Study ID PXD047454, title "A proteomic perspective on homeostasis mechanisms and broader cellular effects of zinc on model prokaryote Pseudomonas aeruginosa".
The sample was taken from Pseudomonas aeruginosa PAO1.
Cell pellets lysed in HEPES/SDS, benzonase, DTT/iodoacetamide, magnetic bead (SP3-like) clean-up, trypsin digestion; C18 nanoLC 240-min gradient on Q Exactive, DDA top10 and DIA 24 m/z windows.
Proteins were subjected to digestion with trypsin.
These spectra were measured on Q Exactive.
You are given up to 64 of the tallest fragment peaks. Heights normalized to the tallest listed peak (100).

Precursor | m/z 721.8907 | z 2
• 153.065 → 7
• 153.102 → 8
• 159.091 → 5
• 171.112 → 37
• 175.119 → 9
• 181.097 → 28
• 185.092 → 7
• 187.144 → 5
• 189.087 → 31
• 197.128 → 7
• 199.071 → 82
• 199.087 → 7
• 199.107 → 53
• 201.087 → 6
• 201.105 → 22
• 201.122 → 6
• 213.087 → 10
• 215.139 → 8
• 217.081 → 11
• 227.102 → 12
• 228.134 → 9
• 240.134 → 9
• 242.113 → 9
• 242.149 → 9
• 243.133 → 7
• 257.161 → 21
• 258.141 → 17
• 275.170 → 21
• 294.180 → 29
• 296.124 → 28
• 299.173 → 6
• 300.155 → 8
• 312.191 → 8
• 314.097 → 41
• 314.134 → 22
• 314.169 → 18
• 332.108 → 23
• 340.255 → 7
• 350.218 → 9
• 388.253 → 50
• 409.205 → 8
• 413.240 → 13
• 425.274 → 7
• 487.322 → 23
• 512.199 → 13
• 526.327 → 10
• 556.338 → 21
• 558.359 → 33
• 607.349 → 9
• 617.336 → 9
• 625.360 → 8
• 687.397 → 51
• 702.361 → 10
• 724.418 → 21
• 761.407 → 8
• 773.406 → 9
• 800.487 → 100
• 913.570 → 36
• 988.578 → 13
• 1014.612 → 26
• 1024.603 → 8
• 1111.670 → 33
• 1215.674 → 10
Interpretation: DTDPTILEAVLQK [very strong, 99%]
Formula: C63H107N15O23; Theoretical neutral mass: 1441.7664 Da; Precursor mass error: +0.3 ppm; Backbone bonds with an ion: 10 of 12; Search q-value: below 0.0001; Species: Pseudomonas aeruginosa; Residues whose order the peaks leave open: D1-T2, Q12-K13
Labelled peaks:
275.170 y2
388.253 y3
487.322 y4
558.359 y5
687.397 y6
800.487 y7
913.570 y8
1014.612 y9
1111.670 y10
556.338 y10++
217.081 b2
332.108 b3
257.161 y2-H2O
258.141 y2-NH3
199.071 b2-H2O
314.097 b3-H2O
512.199 b5-H2O
189.087 a2
171.112 int. AV
181.097 int. PT-H2O
185.092 int. DP-CO
187.144 int. TI-CO
197.128 int. TI-H2O
199.107 int. PT
201.087 int. EA
213.087 int. DP
215.139 int. TI
242.149 int. LQ
243.133 int. LE
294.180 int. PTI-H2O
296.124 int. TDP-H2O
300.155 int. EAV
312.191 int. PTI
314.134 int. TDP
314.169 int. LEA
413.240 int. LEAV
425.274 int. PTIL